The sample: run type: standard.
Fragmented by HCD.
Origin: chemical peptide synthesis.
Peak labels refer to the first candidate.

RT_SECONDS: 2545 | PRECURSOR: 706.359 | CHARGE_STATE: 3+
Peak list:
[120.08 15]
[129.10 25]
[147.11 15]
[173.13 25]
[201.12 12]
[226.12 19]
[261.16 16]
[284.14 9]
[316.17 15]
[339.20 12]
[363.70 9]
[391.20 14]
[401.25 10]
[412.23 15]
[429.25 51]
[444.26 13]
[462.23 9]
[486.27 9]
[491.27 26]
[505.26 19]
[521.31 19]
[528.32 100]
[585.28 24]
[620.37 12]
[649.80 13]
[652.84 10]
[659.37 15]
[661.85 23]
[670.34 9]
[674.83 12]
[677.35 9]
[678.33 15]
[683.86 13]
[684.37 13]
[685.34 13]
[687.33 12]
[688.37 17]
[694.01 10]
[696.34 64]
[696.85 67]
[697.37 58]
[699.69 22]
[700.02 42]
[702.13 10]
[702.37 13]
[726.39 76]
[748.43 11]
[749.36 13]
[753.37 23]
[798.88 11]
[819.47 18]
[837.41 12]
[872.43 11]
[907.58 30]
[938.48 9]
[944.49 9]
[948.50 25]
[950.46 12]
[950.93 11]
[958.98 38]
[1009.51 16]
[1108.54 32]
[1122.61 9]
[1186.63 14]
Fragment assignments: {"147.11": "y1 +K", "261.16": "y2 +N", "521.31": "y4 +FL", "620.37": "y5 +V", "748.43": "y6 +Q", "819.47": "y7 +A", "948.50": "y8 +E", "1108.54": "y9 +C(cam)", "696.34": "y11(2+) +PW", "837.41": "y14(2+) +PGQ", "958.98": "y16(2+) +SR", "677.35": "y17(3+) +L", "201.12": "b2 +SL", "444.26": "b4 +SR", "726.39": "b7 +PGQ", "363.70": "b7(2+)", "412.23": "b8(2+) +P", "1009.51": "b9 +W", "505.26": "b9(2+)", "585.28": "b10(2+) +C(cam)", "649.80": "b11(2+) +E", "749.36": "b13(2+) +AQ", "798.88": "b14(2+) +V", "872.43": "b15(2+) +F", "129.10": "y1-H2O", "687.33": "y11-H2O(2+)", "950.46": "y16-NH3(2+)", "173.13": "a2", "226.12": "internal QP", "284.14": "internal PW", "120.08": "immonium F"}
Peptide matches:
- SLSRPGQPWC(cam)EAQVFLNK [99%]
Elemental formula: C94H145N27O27S; Calculated mass: 2116.0524 Da; Bond coverage: 14 of 17